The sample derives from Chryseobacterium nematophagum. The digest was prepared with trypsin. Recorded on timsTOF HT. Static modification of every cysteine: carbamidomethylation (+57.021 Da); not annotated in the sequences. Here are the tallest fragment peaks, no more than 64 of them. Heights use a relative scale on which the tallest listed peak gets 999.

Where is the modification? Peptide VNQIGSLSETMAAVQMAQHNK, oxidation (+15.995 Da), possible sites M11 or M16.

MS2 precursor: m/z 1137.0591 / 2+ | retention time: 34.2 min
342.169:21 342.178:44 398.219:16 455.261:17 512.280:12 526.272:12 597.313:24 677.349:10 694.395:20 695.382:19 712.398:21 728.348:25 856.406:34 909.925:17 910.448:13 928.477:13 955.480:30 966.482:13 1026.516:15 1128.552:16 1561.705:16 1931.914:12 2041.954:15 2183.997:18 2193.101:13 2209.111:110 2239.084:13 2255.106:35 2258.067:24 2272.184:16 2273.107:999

Site = M11; peptide = VNQIGSLSETM[Oxidation]AAVQMAQHNK. With the modification on M11 there is a fit to y6 at 728.348, y7 at 856.406 and y8 at 955.480; with it on M16 there is not.

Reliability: secure, 99%
Labelled peaks: 342.18 = b3 | 398.22 = y3 | 455.26 = b4 | 512.28 = b5 | 526.27 = y4 | 597.31 = y5 | 694.40 = b7-H2O | 695.38 = b7-NH3 | 712.40 = b7 | 728.35 = y6 | 856.41 = y7 | 909.93 = y17²⁺ | 910.45 = b9-H2O | 928.48 = b9 | 955.48 = y8 | 966.48 = y18²⁺ | 1026.52 = y9 | 1128.55 = p-NH3²⁺ | 1561.71 = y14 | 1931.91 = y18 | 2041.95 = y19-H2O | 2273.11 = p